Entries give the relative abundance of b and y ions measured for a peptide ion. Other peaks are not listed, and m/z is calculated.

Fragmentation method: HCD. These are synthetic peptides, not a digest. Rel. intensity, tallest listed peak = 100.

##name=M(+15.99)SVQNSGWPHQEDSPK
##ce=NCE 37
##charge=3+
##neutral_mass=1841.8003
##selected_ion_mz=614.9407
ProductMz	Relative intensity %	annotation
147.113	8.00	y1
235.075	31.01	b2
244.166	27.00	y2
288.137	2.00	y5++
331.198	24.00	y3
334.143	20.00	b3
420.696	20.00	y7++
446.225	3.00	y4
469.222	43.99	y8++
575.267	11.00	y5
590.773	3.00	y10++
634.289	6.00	y11++
691.310	8.00	y12++
703.326	22.00	y6
840.385	21.00	y7
937.437	100.00	y8
1123.517	3.00	y9
1180.538	6.00	y10
1267.570	8.00	y11
1381.613	3.00	y12
//

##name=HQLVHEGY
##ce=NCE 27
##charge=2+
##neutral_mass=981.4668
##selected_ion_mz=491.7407
ProductMz	Relative intensity %	annotation
182.081	36.01	y1
239.103	20.00	y2
266.125	33.01	b2
308.172	64.01	b5++
368.145	10.00	y3
372.693	100.00	b6++
379.209	12.00	b3
401.204	77.00	b7++
423.211	3.00	y7++
478.277	41.99	b4
505.204	35.01	y4
604.273	10.00	y5
615.336	38.99	b5
717.357	34.01	y6
744.379	9.00	b6
845.415	27.00	y7
//

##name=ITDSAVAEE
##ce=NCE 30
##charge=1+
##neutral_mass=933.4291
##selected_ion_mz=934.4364
ProductMz	Relative intensity %	annotation
148.060	5.95	y1
215.139	27.39	b2
277.103	20.24	y2
330.166	26.20	b3
348.140	17.86	y3
417.198	17.86	b4
447.209	11.90	y4
488.235	100.00	b5
587.304	44.04	b6
658.341	19.04	b7
787.383	5.95	b8
//

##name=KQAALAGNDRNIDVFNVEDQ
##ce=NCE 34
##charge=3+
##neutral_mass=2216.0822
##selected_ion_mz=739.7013
ProductMz	Relative intensity %	annotation
147.076	100.00	y1
257.161	13.00	b2
262.103	89.01	y2
328.198	11.00	b3
391.146	12.00	y3
399.235	11.00	b4
490.214	6.00	y4
512.319	17.00	b5
570.299	6.00	b11++
583.356	9.00	b6
626.841	10.00	b12++
640.378	3.00	b7
684.355	98.00	b13++
733.889	64.01	b14++
807.423	34.01	b15++
864.445	54.98	b16++
869.448	4.00	b9
913.979	9.00	b17++
978.500	3.00	b18++
1036.014	2.00	b19++
1139.592	4.00	b11
1367.703	4.00	b13
//

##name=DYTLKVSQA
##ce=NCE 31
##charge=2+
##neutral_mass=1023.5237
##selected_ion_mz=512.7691
ProductMz	Relative intensity %	annotation
218.114	12.00	y2
279.098	62.01	b2
380.145	23.00	b3
404.214	11.00	y4
493.229	6.00	b4
532.309	43.99	y5
645.393	43.99	y6
720.393	17.00	b6
746.441	100.00	y7
807.425	15.00	b7
//

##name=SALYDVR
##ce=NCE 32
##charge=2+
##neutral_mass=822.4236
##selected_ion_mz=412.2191
ProductMz	Relative intensity %	annotation
159.076	18.99	b2
175.119	12.00	y1
272.160	3.00	b3
274.187	100.00	y2
333.184	1.00	y5++
389.214	18.99	y3
552.278	45.00	y4
665.362	40.99	y5
736.399	4.00	y6
//

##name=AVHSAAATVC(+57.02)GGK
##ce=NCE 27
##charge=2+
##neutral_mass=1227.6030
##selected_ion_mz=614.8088
ProductMz	Relative intensity %	annotation
147.113	1.00	y1
171.113	2.00	b2
204.134	2.00	y2
261.156	4.00	y3
308.172	30.00	b3
395.204	10.00	b4
421.186	7.00	y4
466.241	7.00	b5
520.255	3.00	y5
529.756	100.00	y11++
537.278	6.00	b6
579.290	5.00	y12++
608.315	4.00	b7
621.302	6.00	y6
692.340	10.00	y7
709.363	1.00	b8
763.377	17.00	y8
834.414	18.01	y9
921.446	39.99	y10
968.462	1.00	b10
1058.505	4.00	y11
//

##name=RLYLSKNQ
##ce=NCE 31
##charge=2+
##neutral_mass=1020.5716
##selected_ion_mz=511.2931
ProductMz	Relative intensity %	annotation
147.076	41.99	y1
261.119	47.00	y2
270.192	6.00	b2
389.214	9.00	y3
433.256	10.00	b3
438.259	43.99	b7++
476.246	11.00	y4
546.340	41.99	b4
589.330	4.00	y5
633.372	34.01	b5
761.467	100.00	b6
875.510	35.01	b7
//

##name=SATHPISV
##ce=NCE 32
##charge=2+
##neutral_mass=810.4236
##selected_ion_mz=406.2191
ProductMz	Relative intensity %	annotation
118.086	85.99	y1
159.076	39.99	b2
205.118	97.02	y2
397.183	100.00	b4
415.255	54.00	y4
494.236	30.00	b5
607.320	42.99	b6
653.362	15.00	y6
694.352	23.00	b7
//